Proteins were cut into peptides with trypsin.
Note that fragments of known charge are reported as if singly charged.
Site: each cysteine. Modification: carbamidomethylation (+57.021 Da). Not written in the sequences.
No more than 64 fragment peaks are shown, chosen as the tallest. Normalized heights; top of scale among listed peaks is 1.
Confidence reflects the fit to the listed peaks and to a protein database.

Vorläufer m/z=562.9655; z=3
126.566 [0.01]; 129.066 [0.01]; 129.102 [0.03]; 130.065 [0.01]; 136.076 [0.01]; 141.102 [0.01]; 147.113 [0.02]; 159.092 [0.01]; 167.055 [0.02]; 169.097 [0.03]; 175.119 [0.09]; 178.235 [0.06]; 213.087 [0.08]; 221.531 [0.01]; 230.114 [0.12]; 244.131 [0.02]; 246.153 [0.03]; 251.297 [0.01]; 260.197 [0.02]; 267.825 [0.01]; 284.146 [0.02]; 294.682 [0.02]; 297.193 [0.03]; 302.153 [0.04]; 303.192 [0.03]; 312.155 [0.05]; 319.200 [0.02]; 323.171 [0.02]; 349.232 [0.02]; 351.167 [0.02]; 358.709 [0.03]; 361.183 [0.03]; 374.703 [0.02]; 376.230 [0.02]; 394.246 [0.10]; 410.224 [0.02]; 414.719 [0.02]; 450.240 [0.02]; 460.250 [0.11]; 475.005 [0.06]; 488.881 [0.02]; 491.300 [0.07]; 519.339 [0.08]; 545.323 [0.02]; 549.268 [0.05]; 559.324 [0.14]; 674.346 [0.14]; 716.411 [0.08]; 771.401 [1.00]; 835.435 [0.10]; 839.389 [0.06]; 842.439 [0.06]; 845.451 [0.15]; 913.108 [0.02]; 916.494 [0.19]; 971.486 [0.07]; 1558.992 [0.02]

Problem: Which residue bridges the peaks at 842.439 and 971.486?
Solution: Taking the difference yields 129.047, in agreement with glutamate (E), residue mass 129.043.

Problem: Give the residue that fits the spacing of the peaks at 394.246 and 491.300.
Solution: They sit 97.054 apart, and that matches proline (P) (residue mass 97.053).

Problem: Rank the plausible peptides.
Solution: KPAPPPQEAPDVVADR - near certain

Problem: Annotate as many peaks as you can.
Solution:
141.102,internal PA-CO
169.097,internal PA
175.119,y1
213.087,internal PD
246.153,b5^2
294.682,b6^2
297.193,b3
312.155,internal PDV
323.171,internal PPQ
358.709,b7^2
361.183,y3
376.230,b4-H2O
394.246,b4
414.719,b8-NH3^2
450.240,b9-NH3^2
460.250,y4
491.300,b5
549.268,internal PPPQE
559.324,y5
674.346,y6
716.411,b7
771.401,y7
842.439,y8
845.451,b8
916.494,b9
971.486,y9

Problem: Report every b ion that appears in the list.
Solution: b3, b4, b5, b6, b7, b8 and b9.

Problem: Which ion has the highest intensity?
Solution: The peak at m/z 771.401 is y7: the last 7 residues (PDVVADR), charge 1+.